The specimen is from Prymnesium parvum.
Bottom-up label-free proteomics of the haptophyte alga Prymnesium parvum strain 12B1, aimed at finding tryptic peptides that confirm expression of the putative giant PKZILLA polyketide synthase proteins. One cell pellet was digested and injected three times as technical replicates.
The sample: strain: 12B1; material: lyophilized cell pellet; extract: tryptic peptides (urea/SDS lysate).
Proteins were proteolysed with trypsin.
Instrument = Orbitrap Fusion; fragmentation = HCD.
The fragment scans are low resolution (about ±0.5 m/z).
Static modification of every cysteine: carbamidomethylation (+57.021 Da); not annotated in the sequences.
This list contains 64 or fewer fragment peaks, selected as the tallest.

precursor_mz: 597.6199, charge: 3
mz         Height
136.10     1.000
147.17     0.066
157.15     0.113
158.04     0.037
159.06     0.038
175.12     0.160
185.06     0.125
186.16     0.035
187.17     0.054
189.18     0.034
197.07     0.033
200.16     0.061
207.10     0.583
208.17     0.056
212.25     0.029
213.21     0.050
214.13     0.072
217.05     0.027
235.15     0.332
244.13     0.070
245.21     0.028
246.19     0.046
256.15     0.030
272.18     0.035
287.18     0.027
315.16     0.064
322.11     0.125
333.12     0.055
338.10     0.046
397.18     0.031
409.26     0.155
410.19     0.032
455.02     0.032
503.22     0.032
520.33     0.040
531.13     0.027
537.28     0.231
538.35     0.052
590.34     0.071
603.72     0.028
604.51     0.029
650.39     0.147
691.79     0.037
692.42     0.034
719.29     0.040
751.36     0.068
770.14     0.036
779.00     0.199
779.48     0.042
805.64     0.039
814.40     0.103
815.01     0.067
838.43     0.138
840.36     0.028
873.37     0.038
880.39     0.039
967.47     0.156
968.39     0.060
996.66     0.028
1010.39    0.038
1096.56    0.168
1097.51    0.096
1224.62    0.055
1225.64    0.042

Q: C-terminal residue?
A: Arginine (R)

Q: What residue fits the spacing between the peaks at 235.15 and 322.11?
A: The gap amounts to 86.96; the matching residue is serine (S) at residue mass 87.03.

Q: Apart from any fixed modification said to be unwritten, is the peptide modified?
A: No, there is none to report.

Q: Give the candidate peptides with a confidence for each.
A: YASSSAKEESTLQAYR, probability 0.99

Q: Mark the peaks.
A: 136.10: Y immonium; 207.10: a2; 235.15: b2; 537.28: y4; 779.00: y14 2+; 1096.56: y9; 175.12: y1; 967.47: y8; 409.26: y3; 650.39: y5; 838.43: y7; 322.11: b3; 157.15: y1-H2O; 814.40: y15 2+; 1097.51: y9 M+1; 751.36: y6; 968.39: y8 M+1; 1224.62: y10; 538.35: y4 M+1; 338.10: y2; 1225.64: y10 M+1; 410.19: y3 M+1

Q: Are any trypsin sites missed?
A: 1, namely after K7.

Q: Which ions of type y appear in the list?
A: y1, y2, y3, y4, y5, y6, y7, y8, y9, y10, y14 and y15.